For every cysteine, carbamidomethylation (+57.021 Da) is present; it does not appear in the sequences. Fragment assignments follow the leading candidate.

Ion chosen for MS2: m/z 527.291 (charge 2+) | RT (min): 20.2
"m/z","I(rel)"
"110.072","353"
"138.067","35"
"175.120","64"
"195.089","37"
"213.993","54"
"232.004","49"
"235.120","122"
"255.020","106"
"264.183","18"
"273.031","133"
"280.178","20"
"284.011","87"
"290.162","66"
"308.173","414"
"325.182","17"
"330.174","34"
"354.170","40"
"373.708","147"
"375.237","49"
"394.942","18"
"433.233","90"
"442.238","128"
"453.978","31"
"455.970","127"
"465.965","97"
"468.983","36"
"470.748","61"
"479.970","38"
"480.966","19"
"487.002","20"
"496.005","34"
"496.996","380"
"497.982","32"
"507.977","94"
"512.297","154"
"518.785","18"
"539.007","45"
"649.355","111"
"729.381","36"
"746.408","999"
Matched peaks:
y1 +R 175.120
y3 +SI 375.237
y4 +H 512.297
y5 +H 649.355
y5^2+ 325.182
y6 +P 746.408
y6^2+ 373.708
y7^2+ +H 442.238
y8^2+ +G 470.748
b3 +LGH 308.173
y6-NH3 729.381
y7-H2O^2+ 433.233
b3-H2O 290.162
a3 280.178
int GH 195.089
int HP 235.120
Imm-H 110.072
Rank 1: LGHPHHSIR [high]
Mods: none
Elemental formula: C46H72N18O11
Calculated monoisotopic mass: 1052.5628 Da
Explained intensity: 65%
From protein: C-Jun-amino-terminal kinase-interacting protein 3 (MAPK8IP3, Q9UPT6)
Precursor neutral mass: 1052.567 Da

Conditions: The analysed material came from Homo sapiens. Fragmented using HCD.